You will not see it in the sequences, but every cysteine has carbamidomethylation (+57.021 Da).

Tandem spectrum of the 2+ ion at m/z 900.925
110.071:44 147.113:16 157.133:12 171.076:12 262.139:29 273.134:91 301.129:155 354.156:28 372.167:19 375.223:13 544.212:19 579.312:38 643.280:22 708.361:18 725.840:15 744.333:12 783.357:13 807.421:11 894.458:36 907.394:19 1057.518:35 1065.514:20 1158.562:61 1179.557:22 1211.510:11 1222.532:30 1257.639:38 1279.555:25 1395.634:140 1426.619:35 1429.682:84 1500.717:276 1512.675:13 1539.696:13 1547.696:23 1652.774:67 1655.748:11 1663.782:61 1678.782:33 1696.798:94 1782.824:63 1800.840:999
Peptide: HYAGDVTYSVEGFIDK
Probability: 0.99
Modified residues: none | Monoisotopic mass: 1799.8366 Da | Explained intensity: 80% | Bonds covered: 14 of 15 | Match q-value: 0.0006 | Organism: Mus musculus | Observed mass: 1799.835 Da | Order taken from the database: G4-D5
Fragment assignments: 1800.840: precursor | 1500.717: y14 | 301.129: b2 | 273.134: a2 | 1429.682: y13 | 1158.562: y10 | 1663.782: y15 | 110.071: imm(H) | 1257.639: y11 | 579.312: y5 | 894.458: y8 | 1057.518: y9 | 1426.619: b13 | 1222.532: b11 | 262.139: y2 | 354.156: b3-H2O | 1279.555: b12 | 643.280: b6 | 907.394: b8 | 544.212: b5 | 372.167: b3 | 708.361: y6 | 147.113: y1 | 375.223: y3 | 1539.696: b14 | 744.333: b7 | 807.421: y7

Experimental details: Sample species: Mus musculus. Recorded for this sample: material: CD4+ effector T cells; extract: Strep-Tactin affinity purification of PD-1 complexes. Proteins were cut into peptides with trypsin. Spectrometer: Orbitrap Fusion Lumos. Charge deconvolution was applied to those fragments whose charge was readable.